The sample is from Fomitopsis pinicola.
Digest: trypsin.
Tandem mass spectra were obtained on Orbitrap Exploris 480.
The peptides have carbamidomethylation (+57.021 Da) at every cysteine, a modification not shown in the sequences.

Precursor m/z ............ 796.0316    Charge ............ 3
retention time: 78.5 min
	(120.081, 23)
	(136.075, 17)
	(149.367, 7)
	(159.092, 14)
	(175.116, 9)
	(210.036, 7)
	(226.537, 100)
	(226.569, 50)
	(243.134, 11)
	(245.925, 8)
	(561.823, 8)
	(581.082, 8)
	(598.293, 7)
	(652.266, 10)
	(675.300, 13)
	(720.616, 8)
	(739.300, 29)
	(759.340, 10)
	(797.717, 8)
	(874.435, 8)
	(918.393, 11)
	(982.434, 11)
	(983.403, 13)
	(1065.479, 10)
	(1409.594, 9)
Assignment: ISDSPCVLVTGQFGWSSNM(ox)ER 60%
Measured neutral mass: 2385.073 Da
Assignments:
	(120.081, 23) = imm(F)
	(136.075, 17) = unknown
	(149.367, 7) = unknown
	(159.092, 14) = imm(W)
	(175.116, 9) = y1
	(210.036, 7) = unknown
	(226.537, 100) = unknown
	(226.569, 50) = unknown
	(243.134, 11) = unknown
	(245.925, 8) = unknown
	(561.823, 8) = unknown
	(581.082, 8) = unknown
	(598.293, 7) = unknown
	(652.266, 10) = y5
	(675.300, 13) = unknown
	(720.616, 8) = unknown
	(739.300, 29) = y6
	(759.340, 10) = b7
	(797.717, 8) = unknown
	(874.435, 8) = unknown
	(918.393, 11) = unknown
	(982.434, 11) = unknown
	(983.403, 13) = unknown
	(1065.479, 10) = y9-CH4SO
	(1409.594, 9) = unknown